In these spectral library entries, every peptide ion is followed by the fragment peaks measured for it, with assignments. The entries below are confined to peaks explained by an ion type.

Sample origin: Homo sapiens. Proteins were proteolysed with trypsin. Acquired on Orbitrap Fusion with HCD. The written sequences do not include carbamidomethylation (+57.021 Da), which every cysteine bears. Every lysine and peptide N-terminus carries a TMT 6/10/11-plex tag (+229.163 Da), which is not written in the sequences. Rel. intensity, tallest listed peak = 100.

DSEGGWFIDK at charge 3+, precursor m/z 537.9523
120.080 / 100 <imm. F>
159.092 / 58 <imm. W>
230.170 / 61 <tag ion>
345.193 / 11 <b1>
376.274 / 50 <y1>
491.302 / 69 <y2>
604.383 / 29 <y3>
618.296 / 12 <b4>
647.319 / 11 <a5>
675.303 / 52 <b5>
751.450 / 8 <y4>
833.397 / 34 <a6>
861.392 / 26 <b6>
Posterior probability: 99%

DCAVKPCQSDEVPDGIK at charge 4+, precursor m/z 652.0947
185.091 / 11 <internal PD-CO>
213.087 / 16 <internal PD>
230.169 / 35 <tag ion>
258.091 / 5 <internal PC>
270.107 / 16 <internal PDG>
345.196 / 13 <b1>
370.728 / 6 <y5-H2O^2>
376.275 / 59 <y1>
379.733 / 29 <y5^2>
386.149 / 5 <internal PCQ>
489.356 / 8 <y2>
505.228 / 7 <b2>
516.798 / 100 <b5^2>
546.380 / 59 <y3>
576.267 / 7 <b3>
588.208 / 12 <internal PCQSD>
645.338 / 8 <b7^2>
661.409 / 38 <y4>
675.331 / 11 <b4>
709.371 / 10 <b8^2>
740.445 / 6 <y5-H2O>
752.882 / 6 <b9^2>
758.461 / 62 <y5>
810.399 / 74 <b10^2>
874.921 / 57 <b11^2>
924.458 / 6 <b12^2>
1032.586 / 7 <b5>
Posterior probability: 99%

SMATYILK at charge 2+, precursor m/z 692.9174
136.076 / 22 <imm. Y>
230.170 / 100 <tag ion>
317.200 / 12 <b1>
376.275 / 40 <y1>
420.245 / 7 <a2>
448.243 / 11 <b2>
489.357 / 17 <y2>
519.279 / 10 <b3>
602.450 / 5 <y3>
620.327 / 11 <b4>
783.386 / 19 <b5>
866.554 / 5 <y5>
896.473 / 12 <b6>
Posterior probability: 99%

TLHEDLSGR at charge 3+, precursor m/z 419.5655
158.092 / 15 <y1-NH3>
175.118 / 17 <y1>
230.170 / 100 <tag ion>
291.183 / 16 <b3^2>
302.144 / 12 <y3-NH3>
303.222 / 15 <a1>
319.171 / 18 <y3>
331.217 / 52 <b1>
413.217 / 17 <b5^2>
416.306 / 18 <a2>
432.254 / 31 <y4>
444.300 / 88 <b2>
547.276 / 24 <y5>
581.361 / 13 <b3>
676.322 / 26 <y6>
Posterior probability: 99%

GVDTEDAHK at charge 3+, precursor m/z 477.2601
181.109 / 6 <internal AH-CO>
209.103 / 9 <internal AH>
230.170 / 60 <tag ion>
257.170 / 75 <y2^2>
287.191 / 7 <b1>
292.692 / 12 <y3^2>
350.202 / 6 <y4^2>
358.264 / 6 <a2>
376.275 / 100 <y1>
386.259 / 14 <b2>
501.286 / 52 <b3>
513.334 / 40 <y2>
602.333 / 23 <b4>
699.399 / 7 <y4>
703.385 / 6 <a5>
731.375 / 12 <b5>
846.402 / 59 <b6>
917.439 / 15 <b7>
Posterior probability: 99%

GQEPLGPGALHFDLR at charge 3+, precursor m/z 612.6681
155.081 / 15 <internal GP>
175.119 / 17 <y1>
212.102 / 10 <internal GPG>
226.118 / 11 <internal PGA>
230.170 / 37 <tag ion>
251.149 / 5 <internal LH>
287.191 / 6 <b1>
288.202 / 77 <y2>
344.181 / 8 <y5^2>
387.256 / 6 <a2>
400.162 / 9 <internal HFD>
403.227 / 5 <y3>
415.251 / 31 <b2>
516.298 / 20 <a3>
544.292 / 100 <b3>
550.297 / 13 <y4>
641.343 / 15 <b4>
687.356 / 22 <y5>
726.434 / 16 <a5>
754.428 / 20 <b5>
800.440 / 12 <y6>
811.450 / 22 <b6>
928.498 / 14 <y8>
1025.555 / 11 <y9>
1036.562 / 5 <b9>
1082.571 / 16 <y10>
Posterior probability: 99%